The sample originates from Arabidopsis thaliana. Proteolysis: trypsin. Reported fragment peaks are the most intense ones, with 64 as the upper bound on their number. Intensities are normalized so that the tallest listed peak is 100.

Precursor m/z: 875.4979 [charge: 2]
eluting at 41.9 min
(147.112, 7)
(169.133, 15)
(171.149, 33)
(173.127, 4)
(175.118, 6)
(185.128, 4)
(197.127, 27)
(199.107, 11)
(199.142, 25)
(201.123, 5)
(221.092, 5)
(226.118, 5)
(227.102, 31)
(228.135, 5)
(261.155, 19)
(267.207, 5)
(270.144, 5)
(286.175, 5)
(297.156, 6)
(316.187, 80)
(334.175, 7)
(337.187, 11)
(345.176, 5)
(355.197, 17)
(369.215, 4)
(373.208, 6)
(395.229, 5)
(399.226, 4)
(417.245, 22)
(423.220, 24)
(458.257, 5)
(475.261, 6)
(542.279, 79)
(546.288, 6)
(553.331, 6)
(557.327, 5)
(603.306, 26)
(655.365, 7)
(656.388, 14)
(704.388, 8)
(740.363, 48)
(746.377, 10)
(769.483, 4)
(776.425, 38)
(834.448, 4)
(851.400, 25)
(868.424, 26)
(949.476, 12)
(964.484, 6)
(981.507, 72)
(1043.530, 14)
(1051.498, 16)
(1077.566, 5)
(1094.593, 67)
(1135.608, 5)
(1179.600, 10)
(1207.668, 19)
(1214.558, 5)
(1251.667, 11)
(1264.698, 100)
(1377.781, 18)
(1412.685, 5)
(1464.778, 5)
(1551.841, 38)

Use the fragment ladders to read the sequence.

The 2+ precursor at m/z 875.4979 corresponds to a neutral mass of 1748.981 Da.

y series, reading in from the C-terminus, initial value water plus a proton (19.018):
y1 147.112: +128.094 = K
y2 261.155: +114.043 = N
y? 417.245: +156.090 = tentatively R, or G + V, order unknown
y? 546.288: +129.043 = E
y? 603.306: +57.018 = G
y? 740.363: +137.057 = H
y? 868.424: +128.061 = Q
y? 981.507: +113.083 = L/I
y? 1094.593: +113.086 = L/I
y? 1207.668: +113.075 = L/I
y? 1264.698: +57.030 = G
y? 1377.781: +113.083 = L/I
y? 1551.841: +174.060 = tentatively A + C, or S + S, order unknown
Step from the final y ion to the whole peptide (MH+): 198.15 = tentatively V + V

From a start of one proton (1.007), the b ions read from the N-terminal end:
b2 199.142: +198.135 = tentatively V + V
b3 286.175: +87.033 = S
b4 373.208: +87.033 = S
b? 656.388: +283.180 = a gap, left open
b? 769.483: +113.095 = L/I

Reading, N- to C-terminus: [gap 198.135]SSLGLLLQHGE[gap 156.090]NK (unresolved stretches are given as masses). L is written for L/I.

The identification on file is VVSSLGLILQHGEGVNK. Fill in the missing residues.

The gap of 198.135 is VV, calculated 198.137.
The gap of 156.090 is GV, calculated 156.090.
Total: 1748.978 Da calculated, 1748.981 Da from the precursor.

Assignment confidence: 99%
Labelled peaks:
* 147.112 = y1+
* 171.149 = a2+
* 173.127 = internal SL-CO
* 199.142 = b2+
* 201.123 = internal SL
* 261.155 = y2+
* 286.175 = b3+
* 345.176 = internal SSLG
* 355.197 = b4-H2O+
* 373.208 = b4+
* 417.245 = y4+
* 546.288 = y5+
* 603.306 = y6+
* 656.388 = b7+
* 740.363 = y7+
* 769.483 = b8+
* 776.425 = y15++
* 851.400 = y8-NH3+
* 868.424 = y8+
* 964.484 = y9-NH3+
* 981.507 = y9+
* 1077.566 = y10-NH3+
* 1094.593 = y10+
* 1207.668 = y11+
* 1264.698 = y12+
* 1377.781 = y13+
* 1551.841 = y15+